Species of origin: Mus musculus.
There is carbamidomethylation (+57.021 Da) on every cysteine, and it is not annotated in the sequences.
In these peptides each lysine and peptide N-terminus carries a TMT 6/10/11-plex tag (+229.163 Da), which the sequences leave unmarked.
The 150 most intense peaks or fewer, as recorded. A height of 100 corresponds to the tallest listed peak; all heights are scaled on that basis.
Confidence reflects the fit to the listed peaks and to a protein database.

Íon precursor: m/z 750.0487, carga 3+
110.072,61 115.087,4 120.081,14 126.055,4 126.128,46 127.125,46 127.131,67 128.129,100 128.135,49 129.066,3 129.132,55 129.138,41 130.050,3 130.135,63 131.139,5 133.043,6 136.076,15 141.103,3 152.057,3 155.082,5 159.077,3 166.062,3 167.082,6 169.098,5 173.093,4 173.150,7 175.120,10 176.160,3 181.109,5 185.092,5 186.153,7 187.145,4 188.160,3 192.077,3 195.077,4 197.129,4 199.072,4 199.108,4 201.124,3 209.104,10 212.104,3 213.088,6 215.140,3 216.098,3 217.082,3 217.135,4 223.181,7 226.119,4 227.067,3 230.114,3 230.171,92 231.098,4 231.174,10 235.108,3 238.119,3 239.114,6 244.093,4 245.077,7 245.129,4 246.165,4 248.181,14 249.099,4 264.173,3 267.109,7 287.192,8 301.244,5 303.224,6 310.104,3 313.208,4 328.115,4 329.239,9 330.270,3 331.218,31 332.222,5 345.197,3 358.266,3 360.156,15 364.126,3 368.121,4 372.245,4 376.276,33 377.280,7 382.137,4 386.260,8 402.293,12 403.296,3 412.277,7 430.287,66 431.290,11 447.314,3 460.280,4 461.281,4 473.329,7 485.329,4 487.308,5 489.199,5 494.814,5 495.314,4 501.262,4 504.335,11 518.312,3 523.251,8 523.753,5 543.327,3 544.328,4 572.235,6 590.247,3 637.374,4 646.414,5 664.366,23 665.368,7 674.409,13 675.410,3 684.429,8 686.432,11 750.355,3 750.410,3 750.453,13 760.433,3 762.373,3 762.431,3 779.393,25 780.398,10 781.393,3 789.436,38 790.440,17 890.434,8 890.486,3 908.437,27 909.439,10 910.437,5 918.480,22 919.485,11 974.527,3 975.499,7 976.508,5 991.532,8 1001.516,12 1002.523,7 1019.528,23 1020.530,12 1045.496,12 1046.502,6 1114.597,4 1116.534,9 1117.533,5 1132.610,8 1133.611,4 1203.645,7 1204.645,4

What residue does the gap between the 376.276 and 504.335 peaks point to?
The spacing of 128.059 matches glutamine (Q), whose residue mass is 128.059.

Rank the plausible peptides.
TVPFN[+0.9840]Q[+0.9840]TIAHEDCQK 0.99

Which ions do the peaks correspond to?
128.129 [reporter ion]; 230.171 [intact tag]; 127.131 [reporter ion]; 430.287 [b2]; 130.135 [reporter ion]; 110.072 [imm(H)]; 129.132 [reporter ion]; 128.135 [reporter ion]; 126.128 [reporter ion]; 127.125 [reporter ion]; 129.138 [reporter ion]; 789.436 [b5]; 376.276 [y1]; 331.218 [b1]; 908.437 [y5]; 779.393 [y4]; 1019.528 [b7]; 664.366 [y3]; 918.480 [b6]; 790.440 [b5 M+1]; 360.156 [int. PFN[+0.9840]]; 120.081 [imm(F)]; 674.409 [b4]; 1001.516 [b7-H2O]; 1020.530 [b7 M+1]; 1045.496 [y6]; 402.293 [a2]; 504.335 [y2]; 431.290 [b2 M+1]; 919.485 [b6 M+1]; 209.104 [int. AH]; 909.439 [y5 M+1]; 231.174 [intact tag M+1]; 780.398 [y4 M+1]; 1116.534 [y7]; 991.532 [a7]; 890.434 [y5-H2O]; 1132.610 [b8]; 523.251 [y6^2]; 1203.645 [b9]; 1002.523 [b7-H2O M+1]; 377.280 [y1 M+1]; 665.368 [y3 M+1]; 245.077 [int. N[+0.9840]Q[+0.9840]]; 412.277 [b2-H2O]; 267.109 [int. HE]; 303.224 [a1]; 213.088 [int. Q[+0.9840]T-H2O]; 133.043 [imm(C(cam))]; 1046.502 [y6 M+1]; 239.114 [int. HE-CO]; 181.109 [int. AH-CO]; 523.753 [y6^2 M+1]; 910.437 [y5 M+2]; 487.308 [y2-NH3]; 131.139 [reporter ion]; 489.199 [int. PFN[+0.9840]Q[+0.9840]]; 1117.533 [y7 M+1]; 646.414 [a4]; 332.222 [b1 M+1]; 249.099 [int. HE-H2O]; 382.137 [int. HED]; 1204.645 [b9 M+1]; 1133.611 [b8 M+1]; 217.135 [int. PF-CO]; 231.098 [int. Q[+0.9840]T]; 197.129 [int. VP]; 187.145 [int. TI-CO]; 1114.597 [b8-H2O]; 245.129 [int. PF]; 675.410 [b4 M+1]; 215.140 [int. TI]; 890.486 [a6]; 364.126 [int. HED-H2O]; 217.082 [int. N[+0.9840]Q[+0.9840]-CO]; 781.393 [y4 M+2]; 358.266 [y1-H2O]; 762.373 [y4-NH3]; 403.296 [a2 M+1]; 590.247 [int. PFN[+0.9840]Q[+0.9840]T]

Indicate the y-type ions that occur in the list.
y1, y2, y3, y4, y5, y6 and y7.

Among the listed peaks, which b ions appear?
b1, b2, b4, b5, b6, b7, b8 and b9.